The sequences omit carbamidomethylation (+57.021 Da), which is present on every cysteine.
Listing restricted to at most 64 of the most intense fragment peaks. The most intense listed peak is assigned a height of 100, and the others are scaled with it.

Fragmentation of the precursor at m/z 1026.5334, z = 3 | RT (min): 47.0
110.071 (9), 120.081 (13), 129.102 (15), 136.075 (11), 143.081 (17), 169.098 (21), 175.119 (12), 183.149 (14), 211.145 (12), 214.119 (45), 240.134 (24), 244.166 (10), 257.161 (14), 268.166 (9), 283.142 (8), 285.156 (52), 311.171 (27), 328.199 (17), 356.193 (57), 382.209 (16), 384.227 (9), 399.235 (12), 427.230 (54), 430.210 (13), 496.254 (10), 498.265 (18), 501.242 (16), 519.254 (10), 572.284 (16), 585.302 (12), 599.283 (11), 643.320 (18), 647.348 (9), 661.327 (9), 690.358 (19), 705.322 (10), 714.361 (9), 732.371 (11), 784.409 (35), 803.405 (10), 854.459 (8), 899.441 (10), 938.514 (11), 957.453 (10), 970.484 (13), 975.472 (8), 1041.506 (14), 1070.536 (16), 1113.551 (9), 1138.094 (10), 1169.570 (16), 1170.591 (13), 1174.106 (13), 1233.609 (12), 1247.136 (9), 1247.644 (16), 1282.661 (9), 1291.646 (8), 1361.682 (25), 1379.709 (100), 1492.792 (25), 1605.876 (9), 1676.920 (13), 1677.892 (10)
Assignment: AAAAAAASFAAEQAGAAALLPLGAAADHHSLYK
Confidence in the match: 99%
PTMs: none | Bond coverage: 21 of 32 | Residues whose order the peaks leave open: A11-A14, G15-A17, G23-A24, H29-K33
Matched peaks: immonium H (110.071), immonium F (120.081), y1-H2O+ (129.102), immonium Y (136.075), b2+ (143.081), internal-LP-CO (183.149), internal-LP (211.145), b3+ (214.119), a4+ (257.161), internal-PLG (268.166), b4+ (285.156), a5+ (328.199), b5+ (356.193), a6+ (399.235), b6+ (427.230), b7+ (498.265), internal-HSLY (501.242), b8+ (585.302), y5+ (647.348), y13++ (690.358), b9-H2O+ (714.361), b9+ (732.371), y6+ (784.409), b10+ (803.405), y7+ (899.441), y19++ (938.514), y8+ (970.484), y9+ (1041.506), b13-H2O+ (1113.551), y23++ (1138.094), y11+ (1169.570), y25++ (1247.136), y25++ M+1 (1247.644), y12+ (1282.661), y28++ (1361.682), y13+ (1379.709), y14+ (1492.792), y15+ (1605.876), y16+ (1676.920)

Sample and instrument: Fragmentation mode: HCD. Sample: chemically synthesised peptides.